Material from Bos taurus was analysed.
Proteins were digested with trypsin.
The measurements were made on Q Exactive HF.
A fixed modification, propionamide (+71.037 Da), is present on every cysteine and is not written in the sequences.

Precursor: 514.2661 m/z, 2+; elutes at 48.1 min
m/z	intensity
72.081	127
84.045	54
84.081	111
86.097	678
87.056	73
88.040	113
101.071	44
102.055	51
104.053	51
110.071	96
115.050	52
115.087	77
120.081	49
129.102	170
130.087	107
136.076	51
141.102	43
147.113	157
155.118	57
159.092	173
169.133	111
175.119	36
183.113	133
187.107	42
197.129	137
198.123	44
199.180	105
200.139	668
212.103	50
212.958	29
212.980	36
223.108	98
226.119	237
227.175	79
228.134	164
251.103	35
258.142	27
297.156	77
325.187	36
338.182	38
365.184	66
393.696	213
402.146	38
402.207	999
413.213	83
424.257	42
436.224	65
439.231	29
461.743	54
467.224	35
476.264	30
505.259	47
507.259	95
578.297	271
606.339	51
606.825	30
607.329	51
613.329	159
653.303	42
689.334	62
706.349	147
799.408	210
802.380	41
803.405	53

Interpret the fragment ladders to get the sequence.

The 2+ precursor at m/z 514.2661 corresponds to a neutral mass of 1026.518 Da.

For the y series, read from the C-terminus and start from water plus a proton (19.018):
y1 147.113: +128.095 = K
y3 365.184: +218.071 = a gap consistent with A + M(+15.99), or M + S
y4 436.224: +71.040 = A
y5 507.259: +71.035 = A
y6 578.297: +71.038 = A
y7 706.349: +128.052 = Q
y8 803.405: +97.056 = P
MH+ minus the last y ion: 224.12 = residues left unassigned

Sequence with mass gaps: {224.12}PQAAA{218.071}K.

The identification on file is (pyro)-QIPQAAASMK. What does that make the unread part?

- (pyro)-QI: calculated 224.116, observed 224.12
- SM: calculated 218.073, observed 218.071
Whole peptide: calculated 1026.517 Da, measured 1026.518.

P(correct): 99%
Marked peaks:
m/z 84.045: a1
m/z 84.081: K-NH3 immonium
m/z 86.097: L/I immonium
m/z 101.071: Q immonium
m/z 104.053: M immonium
m/z 129.102: y1-H2O
m/z 130.087: y1-NH3
m/z 147.113: y1
m/z 197.129: a2
m/z 198.123: PQ-CO internal
m/z 226.119: PQ internal
m/z 297.156: PQA internal
m/z 365.184: y3
m/z 393.696: y8-NH3++
m/z 402.207: y8++
m/z 436.224: y4
m/z 439.231: PQAAA internal
m/z 505.259: prec-H2O++
m/z 507.259: y5
m/z 578.297: y6
m/z 689.334: y7-NH3
m/z 706.349: y7
m/z 803.405: y8